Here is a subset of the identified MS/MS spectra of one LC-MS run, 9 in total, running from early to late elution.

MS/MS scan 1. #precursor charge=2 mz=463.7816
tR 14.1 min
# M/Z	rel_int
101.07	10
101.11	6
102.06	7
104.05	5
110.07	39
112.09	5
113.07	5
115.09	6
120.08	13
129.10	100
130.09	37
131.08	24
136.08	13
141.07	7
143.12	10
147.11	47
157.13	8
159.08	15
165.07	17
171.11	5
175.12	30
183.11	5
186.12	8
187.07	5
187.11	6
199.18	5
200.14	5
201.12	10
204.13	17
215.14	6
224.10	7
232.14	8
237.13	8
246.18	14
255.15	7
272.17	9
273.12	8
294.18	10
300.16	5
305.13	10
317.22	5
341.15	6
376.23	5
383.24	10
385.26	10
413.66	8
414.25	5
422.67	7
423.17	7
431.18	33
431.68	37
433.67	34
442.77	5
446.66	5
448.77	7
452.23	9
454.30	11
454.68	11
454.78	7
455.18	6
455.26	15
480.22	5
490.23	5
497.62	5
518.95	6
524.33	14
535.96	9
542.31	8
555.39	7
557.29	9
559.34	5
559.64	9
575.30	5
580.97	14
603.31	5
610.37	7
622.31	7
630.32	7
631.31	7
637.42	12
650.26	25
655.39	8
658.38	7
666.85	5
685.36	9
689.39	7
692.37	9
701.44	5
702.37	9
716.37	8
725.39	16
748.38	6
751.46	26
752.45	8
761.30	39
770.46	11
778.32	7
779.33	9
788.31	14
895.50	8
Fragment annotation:
- 175.12: y1
- 751.46: y6-NH3
- 131.08: a2
- 455.26: parent-NH3(2+)
- 159.08: b2
- 524.33: y4-NH3
- 637.42: y5-NH3
- 385.26: y3
- 272.17: y2
- 655.39: b6
- 752.45: b7
- 542.31: b5
- 273.12: b3
- 255.15: y2-NH3
- 141.07: b2-H2O
- 112.09: immonium R-NH3
- 376.23: y6-NH3(2+)
Top candidate: SANLRLPR (prob. 0.95)
PTMs: none
Bond coverage: 5 of 7
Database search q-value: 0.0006
From protein: Energy-coupling factor transporter ATP-binding protein EcfA (ecfA, Q6LX68)
Measured neutral mass: 925.549 Da
Likely also present: IADLM[Oxidation]RDKGIDQVHVK (4+), giving y1 147.11, y2 246.18, b3 300.16, y3 383.24, y5 610.37, y6 725.39, y8 895.50

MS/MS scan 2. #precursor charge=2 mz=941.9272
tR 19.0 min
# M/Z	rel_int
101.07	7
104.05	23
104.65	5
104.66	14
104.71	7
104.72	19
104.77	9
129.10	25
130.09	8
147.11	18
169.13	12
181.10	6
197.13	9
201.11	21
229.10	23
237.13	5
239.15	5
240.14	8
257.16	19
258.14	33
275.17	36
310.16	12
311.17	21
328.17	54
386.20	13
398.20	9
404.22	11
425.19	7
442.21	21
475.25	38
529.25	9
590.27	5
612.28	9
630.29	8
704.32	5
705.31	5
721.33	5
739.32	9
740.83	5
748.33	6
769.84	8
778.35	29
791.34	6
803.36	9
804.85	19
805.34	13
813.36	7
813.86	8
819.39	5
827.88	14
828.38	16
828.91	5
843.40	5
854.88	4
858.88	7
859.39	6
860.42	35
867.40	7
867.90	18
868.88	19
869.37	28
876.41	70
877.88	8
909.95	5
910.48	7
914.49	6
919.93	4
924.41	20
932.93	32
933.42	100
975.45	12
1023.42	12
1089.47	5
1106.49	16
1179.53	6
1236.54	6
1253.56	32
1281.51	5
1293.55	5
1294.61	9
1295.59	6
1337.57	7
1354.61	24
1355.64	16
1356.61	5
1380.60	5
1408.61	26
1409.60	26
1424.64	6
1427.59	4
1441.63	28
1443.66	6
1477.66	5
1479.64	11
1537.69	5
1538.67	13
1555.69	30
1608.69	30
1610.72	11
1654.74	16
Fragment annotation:
- 933.42: parent-NH3(2+)
- 876.41: y15(2+)
- 328.17: b3
- 475.25: y4
- 275.17: y2
- 860.42: y7
- 258.14: y2-NH3
- 1253.56: y10
- 932.93: parent-H2O(2+)
- 1555.69: y13
- 1608.69: b14
- 778.35: y13(2+)
- 1441.63: y12
- 1408.61: b12
- 129.10: y1-H2O
- 1354.61: y11
- 229.10: b2
- 104.05: immonium M
- 201.11: a2
- 311.17: int(PVN)
- 442.21: b4
- 868.88: b15(2+)
- 257.16: y2-H2O
- 804.85: b14(2+)
- 147.11: y1
- 867.90: y15-NH3(2+)
- 1106.49: y9
- 828.38: y14(2+) iso1
- 1654.74: y14
- 827.88: y14(2+)
- 1538.67: y13-NH3
- 386.20: y3-H2O
- 975.45: y8
- 169.13: int(PV-CO)
- 310.16: b3-H2O
- 1023.42: b9
- 1479.64: b13
- 404.22: y3
- 398.20: int(PVNS)
- 612.28: b6-H2O
- 529.25: b5
- 197.13: int(PV)
- 130.09: y1-NH3
- 630.29: b6
- 769.84: y13-NH3(2+)
- 1337.57: y11-NH3
- 867.40: y15-H2O(2+)
- 101.07: immonium Q
- 425.19: b4-NH3
- 1236.54: y10-NH3
- 1424.64: y12-NH3
- 1179.53: b10
- 590.27: y5
- 704.32: y6
- 721.33: y12(2+)
- 843.40: y7-NH3
- 1089.47: y9-NH3
- 1537.69: y13-H2O
Top candidate: MPVNSTFMDRNDAEQK (prob. 0.99)
PTMs: none
Bond coverage: 15 of 15
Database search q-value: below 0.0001
From protein: Alanine--tRNA ligase (alaS, P61710)
Measured neutral mass: 1881.840 Da

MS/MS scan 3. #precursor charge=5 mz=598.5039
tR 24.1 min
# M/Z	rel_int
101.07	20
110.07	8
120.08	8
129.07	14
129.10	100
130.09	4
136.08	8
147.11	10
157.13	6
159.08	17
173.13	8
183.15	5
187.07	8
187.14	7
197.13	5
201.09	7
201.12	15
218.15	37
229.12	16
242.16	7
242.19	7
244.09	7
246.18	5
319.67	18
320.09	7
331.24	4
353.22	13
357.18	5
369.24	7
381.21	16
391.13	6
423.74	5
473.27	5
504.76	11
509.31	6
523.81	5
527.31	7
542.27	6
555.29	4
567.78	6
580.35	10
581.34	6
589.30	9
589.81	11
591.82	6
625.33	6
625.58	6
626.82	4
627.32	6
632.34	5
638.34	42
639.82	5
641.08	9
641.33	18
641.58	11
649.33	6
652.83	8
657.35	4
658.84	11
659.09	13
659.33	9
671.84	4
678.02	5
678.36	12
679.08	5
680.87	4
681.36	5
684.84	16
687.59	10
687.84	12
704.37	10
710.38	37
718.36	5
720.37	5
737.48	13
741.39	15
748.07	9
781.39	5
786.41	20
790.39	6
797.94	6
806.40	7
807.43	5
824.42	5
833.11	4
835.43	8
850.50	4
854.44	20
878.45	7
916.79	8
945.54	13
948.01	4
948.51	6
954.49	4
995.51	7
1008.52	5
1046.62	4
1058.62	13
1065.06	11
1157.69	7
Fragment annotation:
- 129.10: y1-H2O
- 638.34: y6-NH3
- 710.38: y19(3+)
- 854.44: y23(3+)
- 101.07: a2
- 786.41: y21(3+)
- 319.67: y6-NH3(2+)
- 684.84: y12(2+)
- 741.39: y13(2+)
- 129.07: b2
- 678.36: y18(3+) iso1
- 1065.06: y19(2+)
- 147.11: y1
- 748.07: y20(3+)
- 835.43: y22(3+)
- 110.07: immonium H
- 320.09: int(GM[Oxidation]D)
- 244.09: int(DAG)
- 948.51: y17(2+) iso1
- 391.13: int(DAGM[Oxidation])
- 797.94: y14(2+)
- 591.82: y10(2+)
- 649.33: y11(2+)
- 246.18: y2
- 678.02: y18(3+)
- 632.34: y17(3+)
- 357.18: b4
- 130.09: y1-NH3
- 948.01: y17(2+)
Top candidate: GALDAGM[Oxidation]DIPHGDKIIADEERLNGTHVK (prob. 0.99)
PTMs: oxidation on M7
Bond coverage: 16 of 27
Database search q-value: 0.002
From protein: Large ribosomal subunit protein uL18 (rpl18, Q6LXD4)
Measured neutral mass: 2987.483 Da

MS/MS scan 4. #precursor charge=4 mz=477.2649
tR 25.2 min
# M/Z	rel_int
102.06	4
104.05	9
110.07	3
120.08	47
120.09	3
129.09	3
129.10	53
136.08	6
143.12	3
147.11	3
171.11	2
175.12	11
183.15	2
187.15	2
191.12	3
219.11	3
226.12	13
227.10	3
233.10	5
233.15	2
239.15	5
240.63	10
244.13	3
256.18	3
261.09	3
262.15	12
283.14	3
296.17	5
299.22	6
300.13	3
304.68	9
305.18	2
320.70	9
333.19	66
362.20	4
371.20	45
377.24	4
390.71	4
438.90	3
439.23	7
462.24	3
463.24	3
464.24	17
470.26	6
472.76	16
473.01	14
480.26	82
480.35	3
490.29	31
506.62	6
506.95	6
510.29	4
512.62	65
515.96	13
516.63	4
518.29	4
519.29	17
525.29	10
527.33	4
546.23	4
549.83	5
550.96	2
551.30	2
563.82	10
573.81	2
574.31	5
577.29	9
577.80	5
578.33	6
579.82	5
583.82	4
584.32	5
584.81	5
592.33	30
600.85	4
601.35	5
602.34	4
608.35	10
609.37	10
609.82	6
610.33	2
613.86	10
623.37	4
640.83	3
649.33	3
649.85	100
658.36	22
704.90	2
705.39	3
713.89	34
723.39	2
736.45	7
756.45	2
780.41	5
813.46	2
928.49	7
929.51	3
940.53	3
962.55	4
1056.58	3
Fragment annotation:
- 649.85: b11(2+)
- 480.26: y4
- 333.19: y3
- 512.62: y13(3+)
- 120.08: b2-NH3(2+)
- 371.20: b3
- 713.89: b12(2+)
- 490.29: b8(2+)
- 592.33: b10(2+)
- 464.24: y8(2+)
- 472.76: parent-H2O(4+)
- 473.01: parent-NH3(4+)
- 262.15: y2
- 175.12: y1
- 608.35: y5
- 240.63: y4(2+)
- 563.82: b9(2+)
- 525.29: b13(3+)
- 304.68: y5(2+)
- 577.29: y10(2+)
- 320.70: b5(2+)
- 736.45: b6-NH3
- 239.15: b2-NH3
- 780.41: y7
- 296.17: y5-NH3(2+)
- 584.32: b10-NH3(2+) iso1
- 623.37: b5-NH3
- 362.20: y6(2+)
- 377.24: b6(2+)
- 962.55: b8-NH3
- 390.71: y7(2+)
- 583.82: b10-NH3(2+)
- 102.06: immonium E
- 462.24: y4-H2O
- 640.83: b11-H2O(2+)
- 705.39: b12-NH3(2+)
- 463.24: y4-NH3
- 219.11: int(FA)
- 256.18: b2
- 227.10: int(PE)
- 191.12: int(FA-CO)
- 704.90: b12-H2O(2+)
- 550.96: y14(3+)
Top candidate: VRDLRIPEFGDKFASR (prob. 0.99)
PTMs: none
Bond coverage: 12 of 15
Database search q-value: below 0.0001
From protein: DNA-directed RNA polymerase subunit beta (rpoB1, Q6LXI9)
Measured neutral mass: 1905.030 Da

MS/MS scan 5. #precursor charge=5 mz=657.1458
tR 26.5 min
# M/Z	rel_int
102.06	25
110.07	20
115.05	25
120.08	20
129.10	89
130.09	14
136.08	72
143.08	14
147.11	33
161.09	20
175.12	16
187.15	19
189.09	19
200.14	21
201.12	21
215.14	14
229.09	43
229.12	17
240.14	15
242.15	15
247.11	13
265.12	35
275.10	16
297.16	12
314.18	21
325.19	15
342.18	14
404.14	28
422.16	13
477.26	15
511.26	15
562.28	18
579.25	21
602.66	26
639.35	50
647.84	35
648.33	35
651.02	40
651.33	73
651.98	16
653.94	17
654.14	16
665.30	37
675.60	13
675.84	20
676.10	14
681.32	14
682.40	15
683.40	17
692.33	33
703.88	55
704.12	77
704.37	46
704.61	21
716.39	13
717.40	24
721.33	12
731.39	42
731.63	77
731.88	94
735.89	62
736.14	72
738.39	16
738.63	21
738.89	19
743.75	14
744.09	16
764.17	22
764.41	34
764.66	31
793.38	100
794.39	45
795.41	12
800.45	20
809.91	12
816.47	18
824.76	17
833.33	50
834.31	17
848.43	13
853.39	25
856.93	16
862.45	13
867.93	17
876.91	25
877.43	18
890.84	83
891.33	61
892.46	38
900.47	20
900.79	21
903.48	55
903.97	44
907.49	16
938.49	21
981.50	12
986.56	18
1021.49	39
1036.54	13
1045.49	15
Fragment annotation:
- 129.10: y1-H2O
- 136.08: immonium Y
- 229.09: b3
- 147.11: y1
- 102.06: immonium E
- 115.05: b2
- 853.39: y7
- 938.49: y17-NH3(2+)
- 314.18: a4
- 900.47: y24(3+)
- 110.07: immonium H
- 562.28: y10(2+)
- 824.76: y22(3+)
- 342.18: b4
- 130.09: y1-NH3
- 862.45: y23(3+)
- 981.50: y8
Top candidate: GGNIQLNLHDGRNQIVKVSDAAKAEEDVYK (prob. 0.90)
PTMs: none
Bond coverage: 10 of 29
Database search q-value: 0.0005
From protein: Small ribosomal subunit protein eS4 (rps4e, P62428)
Measured neutral mass: 3280.693 Da
Likely also present: EYEVTIEDMGK (2+), giving b3 422.16, y5 579.25, y6 692.33, y7 793.38, y9 1021.49

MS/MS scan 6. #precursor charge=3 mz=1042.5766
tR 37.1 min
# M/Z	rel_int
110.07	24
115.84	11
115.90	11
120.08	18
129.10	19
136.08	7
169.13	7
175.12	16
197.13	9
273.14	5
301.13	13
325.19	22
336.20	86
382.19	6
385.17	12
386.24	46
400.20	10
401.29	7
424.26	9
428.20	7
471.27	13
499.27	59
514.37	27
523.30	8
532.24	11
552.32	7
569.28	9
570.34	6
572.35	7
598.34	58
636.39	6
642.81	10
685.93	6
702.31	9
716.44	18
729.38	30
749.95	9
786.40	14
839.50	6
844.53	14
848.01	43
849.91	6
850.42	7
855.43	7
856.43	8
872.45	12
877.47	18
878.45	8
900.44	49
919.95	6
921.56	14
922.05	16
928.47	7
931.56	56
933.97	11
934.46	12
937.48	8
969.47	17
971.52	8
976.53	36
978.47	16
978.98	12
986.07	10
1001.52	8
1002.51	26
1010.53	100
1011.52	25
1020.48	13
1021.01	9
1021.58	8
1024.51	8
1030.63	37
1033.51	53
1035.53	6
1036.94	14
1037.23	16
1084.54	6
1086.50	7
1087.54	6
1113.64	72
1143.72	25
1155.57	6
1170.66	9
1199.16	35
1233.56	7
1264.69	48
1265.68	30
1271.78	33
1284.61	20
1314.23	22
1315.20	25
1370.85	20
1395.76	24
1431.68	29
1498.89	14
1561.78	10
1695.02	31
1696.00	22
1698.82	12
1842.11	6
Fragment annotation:
- 336.20: b3
- 1113.64: y20(2+)
- 499.27: b4
- 598.34: b5
- 931.56: y8
- 900.44: b8
- 1264.69: y23(2+)
- 848.01: y15(2+)
- 1030.63: y9
- 976.53: y26(3+)
- 1199.16: y22(2+)
- 1271.78: y11
- 1695.02: y15
- 729.38: b6
- 1431.68: b13
- 514.37: y4
- 1143.72: y10
- 110.07: immonium H
- 1395.76: y25(2+)
- 325.19: int(PVQ)
- 1314.23: y24(2+)
- 1284.61: b12
- 1370.85: y12
- 716.44: y6
- 120.08: immonium F
- 175.12: y1
- 1498.89: y13
- 921.56: y16(2+)
- 844.53: y7
- 786.40: b7
- 471.27: a4
- 301.13: int(HY)
- 872.45: a8
- 385.17: int(PSAE)
- 532.24: int(PSAEF)
- 400.20: int(VHY)
- 986.07: y17(2+)
- 642.81: b12(2+)
- 197.13: int(PV)
- 749.95: y13(2+)
- 424.26: int(PVQV)
- 569.28: b11-H2O(2+)
- 1170.66: y21(2+)
- 878.45: b16(2+)
- 1021.58: y18(2+)
- 136.08: immonium Y
- 552.32: int(PVQVQ)
- 169.13: int(PV-CO)
- 401.29: y3
- 572.35: y10(2+)
- 570.34: a5
- 685.93: y12(2+)
- 636.39: y11(2+)
- 1842.11: y16
- 1084.54: b10
- 1155.57: b11
- 839.50: y15-NH3(2+)
- 273.14: int(HY-CO)
Top candidate: VVHYVMGNPSAEFPVQVQLVSKSDILIR (prob. 0.90)
PTMs: none
Bond coverage: 22 of 27
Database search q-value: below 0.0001
From protein: Large ribosomal subunit protein uL16 (rpl10e, Q6LXR0)
Measured neutral mass: 3124.708 Da

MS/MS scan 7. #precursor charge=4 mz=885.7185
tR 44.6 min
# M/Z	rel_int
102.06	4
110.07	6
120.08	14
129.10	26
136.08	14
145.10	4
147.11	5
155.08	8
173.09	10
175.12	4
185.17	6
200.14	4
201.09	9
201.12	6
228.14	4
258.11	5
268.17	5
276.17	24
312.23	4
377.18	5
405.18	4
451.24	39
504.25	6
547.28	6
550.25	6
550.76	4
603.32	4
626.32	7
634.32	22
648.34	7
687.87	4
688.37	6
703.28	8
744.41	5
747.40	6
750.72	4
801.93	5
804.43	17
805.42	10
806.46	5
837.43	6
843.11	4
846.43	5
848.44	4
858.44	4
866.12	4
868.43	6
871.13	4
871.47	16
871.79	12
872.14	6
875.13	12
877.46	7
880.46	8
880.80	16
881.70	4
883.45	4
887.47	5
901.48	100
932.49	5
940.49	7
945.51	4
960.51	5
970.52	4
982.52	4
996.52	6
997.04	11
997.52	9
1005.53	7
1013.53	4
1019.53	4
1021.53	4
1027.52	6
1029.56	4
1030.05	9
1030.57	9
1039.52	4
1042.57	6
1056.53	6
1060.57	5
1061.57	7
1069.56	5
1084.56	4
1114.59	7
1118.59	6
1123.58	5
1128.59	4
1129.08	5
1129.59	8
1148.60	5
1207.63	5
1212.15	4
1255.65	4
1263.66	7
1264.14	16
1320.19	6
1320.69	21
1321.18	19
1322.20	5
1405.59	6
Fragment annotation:
- 901.48: y9
- 451.24: y9(2+)
- 276.17: y2
- 634.32: y6
- 804.43: y8
- 880.80: b23(3+) iso1
- 136.08: immonium Y
- 120.08: immonium F
- 173.09: a2
- 201.09: b2
- 997.52: y10-NH3
- 880.46: b23(3+)
- 155.08: int(PG)
- 1263.66: b22(2+)
- 747.40: y7
- 547.28: y5
- 996.52: b18(2+)
- 1320.19: b23(2+)
- 504.25: b5
- 201.12: int(IS)
- 1042.57: b10-H2O
- 1060.57: b10
- 846.43: b8
- 960.51: y17-H2O(2+)
- 258.11: b3
- 268.17: int(IPG)
- 744.41: b14(2+)
- 377.18: a4
- 801.93: b15(2+)
- 175.12: y1
- 102.06: immonium E
- 687.87: b13(2+)
- 603.32: b6
- 883.45: y9-H2O
- 1212.15: y21(2+)
- 405.18: b4
- 1128.59: y11
- 228.14: int(NI)
- 200.14: int(NI-CO)
Top candidate: AEGFVVKDITGKELDEFLKEYNIPGISGVDTR (prob. 0.99)
PTMs: none
Bond coverage: 21 of 31
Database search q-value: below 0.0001
From protein: Carbamoyl phosphate synthase small chain (carA, Q6LWW5)
Measured neutral mass: 3538.845 Da

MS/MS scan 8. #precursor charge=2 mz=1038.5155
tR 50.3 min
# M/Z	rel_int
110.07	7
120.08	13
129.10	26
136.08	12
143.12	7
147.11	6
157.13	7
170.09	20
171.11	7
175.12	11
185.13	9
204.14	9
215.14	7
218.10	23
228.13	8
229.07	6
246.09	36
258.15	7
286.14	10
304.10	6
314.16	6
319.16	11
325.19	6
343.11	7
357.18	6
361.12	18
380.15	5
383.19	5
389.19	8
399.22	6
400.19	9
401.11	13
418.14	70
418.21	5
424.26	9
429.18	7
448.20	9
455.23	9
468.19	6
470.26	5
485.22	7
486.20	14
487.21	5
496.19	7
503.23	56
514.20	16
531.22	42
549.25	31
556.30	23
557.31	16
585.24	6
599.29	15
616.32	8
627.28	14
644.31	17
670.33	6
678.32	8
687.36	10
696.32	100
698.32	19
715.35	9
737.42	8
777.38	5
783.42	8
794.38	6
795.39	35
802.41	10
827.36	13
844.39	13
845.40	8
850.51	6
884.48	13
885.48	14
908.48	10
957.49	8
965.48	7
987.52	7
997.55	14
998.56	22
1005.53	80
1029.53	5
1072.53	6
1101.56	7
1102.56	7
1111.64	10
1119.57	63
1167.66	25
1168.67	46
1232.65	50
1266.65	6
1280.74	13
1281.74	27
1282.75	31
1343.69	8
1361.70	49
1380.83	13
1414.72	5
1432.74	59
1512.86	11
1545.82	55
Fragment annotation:
- 696.32: y6
- 1005.53: y9
- 418.14: b4
- 1119.57: y10
- 1432.74: y13
- 503.23: a5
- 1545.82: y14
- 1232.65: y11
- 1361.70: y12
- 531.22: b5
- 246.09: b2
- 795.39: y7
- 549.25: y5
- 129.10: y1-H2O
- 218.10: a2
- 698.32: b7-NH3
- 361.12: b3
- 644.31: b6
- 514.20: b5-NH3
- 627.28: b6-NH3
- 401.11: b4-NH3
- 120.08: immonium F
- 827.36: b8-NH3
- 844.39: b8
- 319.16: y3
- 286.14: int(DGI)
- 908.48: y8
- 204.14: y2
- 185.13: int(LA)
- 424.26: int(NPLV)
- 715.35: b7
- 448.20: y4
- 1343.69: y12-H2O
- 616.32: a6
- 228.13: int(IN)
- 343.11: b3-H2O
- 1102.56: y10-H2O iso1
- 1101.56: y10-H2O
- 143.12: int(GI-CO)
- 157.13: int(LA-CO)
- 171.11: int(GI)
- 987.52: y9-H2O
- 304.10: int(MDG)
- 399.22: int(DGIL)
- 229.07: b2-NH3
- 357.18: int(EIN)
- 325.19: int(INP)
- 147.11: y1
- 1414.72: y13-H2O
- 777.38: y7-H2O
Top candidate: NMDGILAEINPLVFTEDGK (prob. 0.90)
PTMs: none
Bond coverage: 17 of 18
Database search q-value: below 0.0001
From protein: Succinate-CoA ligase (ADP-forming), beta chain (sucC, Q6LY86)
Measured neutral mass: 2075.016 Da

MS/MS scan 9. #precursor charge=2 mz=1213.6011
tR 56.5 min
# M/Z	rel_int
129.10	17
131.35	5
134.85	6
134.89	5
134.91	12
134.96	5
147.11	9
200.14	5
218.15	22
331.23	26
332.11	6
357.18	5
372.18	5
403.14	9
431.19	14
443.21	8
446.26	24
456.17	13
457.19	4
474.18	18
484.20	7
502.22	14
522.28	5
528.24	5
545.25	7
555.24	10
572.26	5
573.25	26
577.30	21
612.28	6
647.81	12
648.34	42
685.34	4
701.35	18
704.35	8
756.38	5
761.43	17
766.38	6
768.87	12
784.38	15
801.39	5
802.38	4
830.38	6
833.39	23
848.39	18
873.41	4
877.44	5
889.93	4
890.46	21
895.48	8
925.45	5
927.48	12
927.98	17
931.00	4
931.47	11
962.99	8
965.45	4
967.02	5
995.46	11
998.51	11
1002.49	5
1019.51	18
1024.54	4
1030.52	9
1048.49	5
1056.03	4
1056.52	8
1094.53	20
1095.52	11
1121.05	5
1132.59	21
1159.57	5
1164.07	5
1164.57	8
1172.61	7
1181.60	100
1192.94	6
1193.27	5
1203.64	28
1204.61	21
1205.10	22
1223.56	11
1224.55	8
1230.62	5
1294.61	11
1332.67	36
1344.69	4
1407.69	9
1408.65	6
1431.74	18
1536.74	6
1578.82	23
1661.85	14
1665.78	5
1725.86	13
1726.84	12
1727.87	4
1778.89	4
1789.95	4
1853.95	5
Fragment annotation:
- 1181.60: parent-CH4SO(2+)
- 648.34: y6
- 1332.67: y12
- 1203.64: y11
- 331.23: y3
- 573.25: b6
- 446.26: y4
- 833.39: b15(2+)
- 1578.82: y14
- 1205.10: parent-NH3(2+)
- 218.15: y2
- 890.46: y8
- 577.30: y5
- 1132.59: y10
- 1094.53: b10
- 1431.74: y13
- 1019.51: y9
- 848.39: b8
- 701.35: b7
- 927.98: y16(2+) iso1
- 129.10: y1-H2O
- 761.43: y7
- 784.38: b8-CH4SO
- 1661.85: y15-CH4SO
- 502.22: b5
- 1725.86: y15
- 927.48: y16(2+)
- 768.87: b14(2+)
- 647.81: b12(2+)
- 995.46: b9
- 1223.56: b11
- 998.51: y18(2+)
- 1294.61: b12
- 555.24: b6-H2O
- 1407.69: b13
- 147.11: y1
- 403.14: int(SEDA)
- 1030.52: b10-CH4SO
- 704.35: b13(2+)
- 1056.52: y19(2+) iso1
- 895.48: y16-CH4SO(2+)
- 1164.57: y21(2+) iso1
- 443.21: int(EALE)
- 962.99: y17(2+)
- 484.20: b5-H2O
- 545.25: a6
- 332.11: int(SED)
- 1536.74: b14
- 612.28: b11(2+)
- 830.38: b8-H2O
- 1159.57: b11-CH4SO
- 372.18: int(LEE)
- 1002.49: y9-NH3
- 1665.78: b15
- 200.14: y2-H2O
- 925.45: b17(2+)
- 522.28: int(KM[Oxidation]FV)
- 1853.95: y16
- 1164.07: y21(2+)
- 1048.49: b19(2+)
- 1056.03: y19(2+)
- 1789.95: y16-CH4SO
- 889.93: b16(2+)
- 931.00: y17-CH4SO(2+)
Top candidate: VSEDAAKM[Oxidation]FVEALEEIAMDIAK (prob. 0.99)
PTMs: oxidation on M8
Bond coverage: 20 of 21
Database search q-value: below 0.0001
From protein: Archaeal histone A (HMmA, Q6M085)
Measured neutral mass: 2425.188 Da

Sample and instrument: Organisms in this study: Nitratidesulfovibrio vulgaris str. Hildenborough and Methanococcus maripaludis S2. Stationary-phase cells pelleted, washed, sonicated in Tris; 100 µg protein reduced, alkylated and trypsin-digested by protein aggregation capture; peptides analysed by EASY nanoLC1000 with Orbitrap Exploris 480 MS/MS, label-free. Conditions of this sample: treatment: monoculture; material: whole cells; medium: CCMA medium, anaerobic, 37 °C; time: stationary phase. Protein cleavage by trypsin. MS/MS on Orbitrap Exploris 480, fragmentation by HCD.